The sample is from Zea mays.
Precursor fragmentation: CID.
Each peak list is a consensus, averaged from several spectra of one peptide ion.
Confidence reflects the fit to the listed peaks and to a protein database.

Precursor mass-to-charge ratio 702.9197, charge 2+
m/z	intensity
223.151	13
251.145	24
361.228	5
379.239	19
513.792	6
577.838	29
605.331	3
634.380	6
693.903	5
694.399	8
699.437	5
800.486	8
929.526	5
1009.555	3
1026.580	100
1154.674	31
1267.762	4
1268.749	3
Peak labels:
699.437	y6
800.486	y7 +T
929.526	y8 +E
1026.580	y9 +P
513.792	y9 2+
1154.674	y10 +K
577.838	y10 2+
1267.762	y11 +L
634.380	y11 2+
251.145	b2 +HL
379.239	b3 +K
605.331	b5 +PE
1009.555	y9-NH3
361.228	b3-H2O
223.151	a2
693.903	p-H2O 2+
694.399	p-NH3 2+
1268.749	y11 13C
Best candidate: HLKPETGLLQLR - 0.99
Mods: none
Molecular formula: C63H109N19O17
Calculated mass: 1403.8249 Da
Intensity explained: 100%
Stretches of unproven order: G7-R12